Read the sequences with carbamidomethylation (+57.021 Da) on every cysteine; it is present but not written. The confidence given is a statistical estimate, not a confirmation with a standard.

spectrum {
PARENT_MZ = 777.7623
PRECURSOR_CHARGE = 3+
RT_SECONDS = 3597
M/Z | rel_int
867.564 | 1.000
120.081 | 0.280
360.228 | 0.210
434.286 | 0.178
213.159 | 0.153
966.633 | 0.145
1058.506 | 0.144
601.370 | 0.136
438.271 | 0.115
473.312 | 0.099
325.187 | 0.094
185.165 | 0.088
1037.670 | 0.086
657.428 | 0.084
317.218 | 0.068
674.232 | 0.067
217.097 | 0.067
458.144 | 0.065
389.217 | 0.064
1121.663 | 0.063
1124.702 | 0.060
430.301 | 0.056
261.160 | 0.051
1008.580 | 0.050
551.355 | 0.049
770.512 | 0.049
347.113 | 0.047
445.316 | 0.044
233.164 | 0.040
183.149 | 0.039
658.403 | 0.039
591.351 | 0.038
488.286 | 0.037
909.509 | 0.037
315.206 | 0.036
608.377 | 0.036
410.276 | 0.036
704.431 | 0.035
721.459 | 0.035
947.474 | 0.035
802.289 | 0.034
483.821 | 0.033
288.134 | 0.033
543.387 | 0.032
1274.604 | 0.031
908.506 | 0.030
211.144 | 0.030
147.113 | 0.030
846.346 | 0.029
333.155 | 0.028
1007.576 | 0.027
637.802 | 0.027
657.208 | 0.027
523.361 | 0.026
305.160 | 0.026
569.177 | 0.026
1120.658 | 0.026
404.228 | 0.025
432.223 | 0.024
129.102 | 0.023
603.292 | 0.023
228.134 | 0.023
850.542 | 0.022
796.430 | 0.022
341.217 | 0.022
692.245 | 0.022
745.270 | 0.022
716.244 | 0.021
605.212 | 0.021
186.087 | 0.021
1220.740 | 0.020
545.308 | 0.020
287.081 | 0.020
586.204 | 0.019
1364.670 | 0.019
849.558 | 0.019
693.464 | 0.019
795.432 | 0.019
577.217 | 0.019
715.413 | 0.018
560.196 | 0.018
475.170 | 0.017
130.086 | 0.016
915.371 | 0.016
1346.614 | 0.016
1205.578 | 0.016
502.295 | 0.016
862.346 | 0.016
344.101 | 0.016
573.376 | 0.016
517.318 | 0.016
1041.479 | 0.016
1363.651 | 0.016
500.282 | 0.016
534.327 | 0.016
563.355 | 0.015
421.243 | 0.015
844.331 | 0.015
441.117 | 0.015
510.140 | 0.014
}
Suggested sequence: [Acetyl]-IFLQGGGCGQFSAVPLNLIGLK - strong, 90%
Mods: acetylation on the N-terminus | Error: +8.3 ppm | Cleavages seen: 10 of 21 | From protein: Phosphoserine aminotransferase (PSAT1, Q9Y617) | Residues: 73-94 | Neutral mass: 2330.265 Da
Annotated peaks:
y8 867.564
imm. F 120.081
y8^2+ 434.286
y9 966.633
PLNL internal 438.271
PLN internal 325.187
y10 1037.670
y6 657.428
y3 317.218
FLQ internal 389.217
y11 1124.702
y4 430.301
PLNLI internal 551.355
y7 770.512
PLNLIG internal 608.377
y9^2+ 483.821
y5 543.387
y1 147.113
GQF internal 333.155
y1-18 129.102
y8-17 850.542
LNL internal 341.217
y1-17 130.086

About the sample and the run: The sample was sourced from Homo sapiens. Fragmentation | HCD.